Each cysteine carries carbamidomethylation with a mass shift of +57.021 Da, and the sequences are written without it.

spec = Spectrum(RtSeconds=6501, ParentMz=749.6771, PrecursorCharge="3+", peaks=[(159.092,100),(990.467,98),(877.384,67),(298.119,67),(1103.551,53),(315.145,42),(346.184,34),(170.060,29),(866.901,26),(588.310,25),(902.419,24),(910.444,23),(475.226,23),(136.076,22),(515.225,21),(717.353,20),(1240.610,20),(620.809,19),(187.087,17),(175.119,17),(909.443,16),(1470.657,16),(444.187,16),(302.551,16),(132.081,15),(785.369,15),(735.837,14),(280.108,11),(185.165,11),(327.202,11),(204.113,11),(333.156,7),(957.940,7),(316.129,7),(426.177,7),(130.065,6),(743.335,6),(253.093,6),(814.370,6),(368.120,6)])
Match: (ac)-SWQAYVDDHLLCEIEGNR, firm
PTMs: acetylation on the N-terminus
Monoisotopic mass: 2246.0062 Da
Mass error: +1.4 ppm
Bond coverage: 14 of 17
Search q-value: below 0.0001
Precursor neutral mass: 2246.009 Da
What each peak is: 175.119 is y1 | 346.184 is y3 | 475.226 is y4 | 588.310 is y5 | 717.353 is y6 | 877.384 is y7 | 990.467 is y8 | 1103.551 is y9 | 1240.610 is y10 | 620.809 is y10²⁺ | 1470.657 is y12 | 735.837 is y12²⁺ | 785.369 is y13²⁺ | 866.901 is y14²⁺ | 902.419 is y15²⁺ | 316.129 is b2 | 444.187 is b3 | 515.225 is b4 | 957.940 is y16-NH3²⁺ | 298.119 is b2-H2O | 426.177 is b3-H2O | 253.093 is DH internal | 315.145 is WQ internal | 368.120 is DDH internal | 136.076 is imm Y | 159.092 is imm W

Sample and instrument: Source organism: Cajanus cajan. Experimental condition: material: leaf. The digest was prepared with trypsin. Spectra from Q Exactive HF.